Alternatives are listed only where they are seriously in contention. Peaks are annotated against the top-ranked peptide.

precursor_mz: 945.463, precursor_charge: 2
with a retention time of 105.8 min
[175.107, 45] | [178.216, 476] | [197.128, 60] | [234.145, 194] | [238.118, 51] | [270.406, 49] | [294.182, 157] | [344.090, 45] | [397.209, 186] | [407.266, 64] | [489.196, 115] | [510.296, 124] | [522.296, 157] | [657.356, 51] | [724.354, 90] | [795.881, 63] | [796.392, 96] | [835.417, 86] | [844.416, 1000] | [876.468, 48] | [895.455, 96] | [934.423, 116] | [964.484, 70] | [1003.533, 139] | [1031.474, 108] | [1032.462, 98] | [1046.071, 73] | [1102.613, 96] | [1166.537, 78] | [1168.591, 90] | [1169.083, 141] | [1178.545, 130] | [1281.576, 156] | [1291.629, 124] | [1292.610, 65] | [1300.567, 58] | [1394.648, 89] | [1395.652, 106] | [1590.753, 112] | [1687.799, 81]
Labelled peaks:
y2: 234.145
y4: 510.296
y5: 657.356
y8: 964.484
y10: 1166.537
y11: 1281.576
y12: 1394.648
y14: 1590.753
y14++: 795.881
y15: 1687.799
y15++: 844.416
b4: 397.209
y15-H2O++: 835.417
a2: 175.107
int. PV: 197.128
int. PPV: 294.182
int. PPVL: 407.266
int. PPVLD: 522.296
y12 iso1: 1395.652
Match: TTPPVLDSDGSYFLYSK
How sure: 99%
Chemical formula: C87H128N18O29
Calculated mass: 1888.9095 Da
Intensity explained: 56%
Bond coverage: 10 of 16
Observed mass: 1888.911 Da

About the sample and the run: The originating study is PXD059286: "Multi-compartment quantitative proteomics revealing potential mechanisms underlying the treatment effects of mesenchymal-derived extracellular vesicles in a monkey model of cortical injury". Source organism: Macaca mulatta. Conditions of this sample: material: depleted plasma; health: cortical injury of primary motor cortex; time: 14 days after injury (before second infusion). Protease used: trypsin. These are HCD spectra acquired on Orbitrap Fusion Lumos.